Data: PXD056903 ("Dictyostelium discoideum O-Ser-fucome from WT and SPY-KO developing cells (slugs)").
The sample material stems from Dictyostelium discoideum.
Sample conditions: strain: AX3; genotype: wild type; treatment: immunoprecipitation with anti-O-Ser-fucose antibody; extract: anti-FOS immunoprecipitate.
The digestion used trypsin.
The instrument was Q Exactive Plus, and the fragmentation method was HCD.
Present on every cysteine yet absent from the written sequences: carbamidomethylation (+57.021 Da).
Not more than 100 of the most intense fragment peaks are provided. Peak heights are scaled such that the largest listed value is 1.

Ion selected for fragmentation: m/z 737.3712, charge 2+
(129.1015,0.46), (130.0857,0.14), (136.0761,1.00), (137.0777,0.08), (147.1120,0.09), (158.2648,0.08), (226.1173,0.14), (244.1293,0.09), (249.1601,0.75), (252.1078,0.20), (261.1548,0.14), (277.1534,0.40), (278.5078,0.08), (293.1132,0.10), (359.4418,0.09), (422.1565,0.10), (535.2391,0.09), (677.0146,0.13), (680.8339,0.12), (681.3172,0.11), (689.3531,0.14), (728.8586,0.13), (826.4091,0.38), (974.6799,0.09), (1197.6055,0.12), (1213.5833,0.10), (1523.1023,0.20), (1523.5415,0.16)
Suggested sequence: LYEEIHNSNLNK - 0.99
Precursor error: +1.3 ppm
Matched intensity: 79%
Organism: Dictyostelium discoideum
Neutral mass: 1472.728 Da
Residues the ladder does not order: N7-L10
Identified fragments: 129.1015 is y1-H2O+, 130.0857 is y1-NH3+, 136.0761 is imm. Y, 137.0777 is imm. Y isotope, 147.1120 is y1+, 244.1293 is y2-NH3+, 249.1601 is a2+, 252.1078 is internal HN, 261.1548 is y2+, 277.1534 is b2+, 293.1132 is internal YE, 422.1565 is internal YEE, 535.2391 is b4+, 680.8339 is y11++, 689.3531 is y6+, 728.8586 is precursor-NH3++, 826.4091 is y7+, 1213.5833 is b10+